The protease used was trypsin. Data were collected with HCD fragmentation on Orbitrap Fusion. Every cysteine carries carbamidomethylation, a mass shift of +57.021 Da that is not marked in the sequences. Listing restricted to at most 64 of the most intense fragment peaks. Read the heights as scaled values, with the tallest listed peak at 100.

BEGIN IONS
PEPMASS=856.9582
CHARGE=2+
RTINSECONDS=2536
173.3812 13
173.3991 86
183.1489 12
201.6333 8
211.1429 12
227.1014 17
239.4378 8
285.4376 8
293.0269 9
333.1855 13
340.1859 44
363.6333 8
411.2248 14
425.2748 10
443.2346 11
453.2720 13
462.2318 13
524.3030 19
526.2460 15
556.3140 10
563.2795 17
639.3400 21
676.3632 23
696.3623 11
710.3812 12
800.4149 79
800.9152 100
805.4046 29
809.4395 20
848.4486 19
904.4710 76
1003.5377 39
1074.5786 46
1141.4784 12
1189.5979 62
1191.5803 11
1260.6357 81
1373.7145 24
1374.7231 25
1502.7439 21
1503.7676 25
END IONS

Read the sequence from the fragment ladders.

The precursor appears at m/z 856.9582 with charge 2+; its neutral mass is 1711.902 Da.

y series, read from the C-terminus, beginning at water plus a proton (19.018):
y(n) 333.1855: +314.1677 = a gap that could be K + W
y(n) 462.2318: +129.0463 = E
y(n) 563.2795: +101.0477 = T
y(n) 676.3632: +113.0837 = L/I
y(n) 805.4046: +129.0414 = E
y(n) 904.4710: +99.0664 = V
y(n) 1003.5377: +99.0667 = V
y(n) 1074.5786: +71.0409 = A
y(n) 1189.5979: +115.0193 = D
y(n) 1260.6357: +71.0378 = A
y(n) 1373.7145: +113.0788 = L/I
y(n) 1502.7439: +129.0294 = E
From: last y ion; to: whole peptide (MH+); difference: 210.17 = a gap (residues unknown)

b-ion ladder, read starting at the N-terminus, from a single proton (1.007):
b2 211.1429: +210.1356 = a gap that could be L/I + P
b3 340.1859: +129.0430 = E
b4 453.2720: +113.0861 = L/I
b5 524.3030: +71.0310 = A
b6 639.3400: +115.0370 = D
b7 710.3812: +71.0412 = A
b8 809.4395: +99.0583 = V

These singly charged ions give only part of the sequence: [210.1356 Da]ELADAVVELTE[314.1677 Da]. Leu and Ile weigh the same, so both are written L.

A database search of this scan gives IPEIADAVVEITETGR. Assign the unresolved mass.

IP accounts for the 210.1356 gap (calc. 210.137).
TGR accounts for the 314.1677 gap (calc. 314.170).
Calculated mass 1711.899 Da; observed 1711.902 Da.

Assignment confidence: 0.99
Peaks accounted for: 183.1489 -> a2, 211.1429 -> b2, 227.1014 -> int PE, 333.1855 -> y3, 340.1859 -> b3, 411.2248 -> int PEIA, 425.2748 -> a4, 453.2720 -> b4, 462.2318 -> y4, 524.3030 -> b5, 526.2460 -> int PEIAD, 563.2795 -> y5, 639.3400 -> b6, 676.3632 -> y6, 710.3812 -> b7, 800.4149 -> y15 2+, 800.9152 -> y15 2+ M+1, 805.4046 -> y7, 809.4395 -> b8, 848.4486 -> p-NH3 2+, 904.4710 -> y8, 1003.5377 -> y9, 1074.5786 -> y10, 1189.5979 -> y11, 1260.6357 -> y12, 1373.7145 -> y13, 1374.7231 -> y13 M+1, 1502.7439 -> y14